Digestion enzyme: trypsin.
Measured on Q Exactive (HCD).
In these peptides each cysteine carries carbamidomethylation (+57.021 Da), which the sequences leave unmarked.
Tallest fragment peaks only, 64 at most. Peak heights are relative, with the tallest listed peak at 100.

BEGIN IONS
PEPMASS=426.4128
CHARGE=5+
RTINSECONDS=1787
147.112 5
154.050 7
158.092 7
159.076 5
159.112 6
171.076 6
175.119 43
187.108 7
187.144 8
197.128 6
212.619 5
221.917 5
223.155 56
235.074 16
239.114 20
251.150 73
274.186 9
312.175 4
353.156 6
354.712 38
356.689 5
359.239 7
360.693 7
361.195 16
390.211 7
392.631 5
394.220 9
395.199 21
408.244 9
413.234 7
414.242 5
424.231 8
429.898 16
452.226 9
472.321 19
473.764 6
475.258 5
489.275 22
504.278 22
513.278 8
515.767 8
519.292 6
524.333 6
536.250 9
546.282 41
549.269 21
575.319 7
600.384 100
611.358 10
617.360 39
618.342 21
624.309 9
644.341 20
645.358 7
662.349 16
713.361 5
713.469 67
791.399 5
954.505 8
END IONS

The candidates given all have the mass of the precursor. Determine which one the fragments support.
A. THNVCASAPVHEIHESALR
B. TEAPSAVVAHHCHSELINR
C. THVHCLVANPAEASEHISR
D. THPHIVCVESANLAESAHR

THNVCASAPVHEIHESALR (A). For the b and y ions, the match counts are 12 for A, 1 for B, 2 for C and 3 for D.

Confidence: near certain
Ions assigned:
158.092  y1-NH3
175.119  y1
239.114  b2
353.156  b3
356.689  y6++
359.239  y3
413.234  y7++
424.231  a4
429.898  y11+++
452.226  b4
546.282  y9++
575.319  y5
644.341  y11++
954.505  y8